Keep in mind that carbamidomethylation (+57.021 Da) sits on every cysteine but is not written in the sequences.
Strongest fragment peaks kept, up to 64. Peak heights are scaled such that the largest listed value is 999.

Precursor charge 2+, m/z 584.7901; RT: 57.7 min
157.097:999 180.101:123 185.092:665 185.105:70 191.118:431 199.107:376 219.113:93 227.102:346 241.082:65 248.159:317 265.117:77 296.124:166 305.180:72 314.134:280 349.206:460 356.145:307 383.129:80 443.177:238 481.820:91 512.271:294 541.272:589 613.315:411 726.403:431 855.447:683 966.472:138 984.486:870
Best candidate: SPEELTYTTK
Certainty: 0.99
Other candidates: none
Modified residues: none | Calculated mass: 1167.5659 Da | Precursor error: -0.2 ppm | Share of listed intensity explained: 88% | Backbone bonds with an ion: 8 of 9 | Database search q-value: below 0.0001 | Source protein: Helicase ATP-binding domain-containing protein (PA2732, Q9I0B0) | Measured neutral mass: 1167.566 Da
Fragment ions:
157.097 999 a2
180.101 123 unassigned
185.092 665 b2
185.105 70 unassigned
191.118 431 unassigned
199.107 376 internal-PE-CO
219.113 93 unassigned
227.102 346 internal-PE
241.082 65 unassigned
248.159 317 y2
265.117 77 internal-TY
296.124 166 b3-H2O
305.180 72 unassigned
314.134 280 b3
349.206 460 y3
356.145 307 internal-PEE
383.129 80 unassigned
443.177 238 b4
481.820 91 unassigned
512.271 294 y4
541.272 589 y9++
613.315 411 y5
726.403 431 y6
855.447 683 y7
966.472 138 y8-H2O
984.486 870 y8

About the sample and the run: Origin (species): Pseudomonas aeruginosa PAO1. Recorded for this sample: material: cells; medium: M9 minimal medium; time: 16 h (mid-log phase). Proteins were proteolysed with trypsin. Measured on Q Exactive.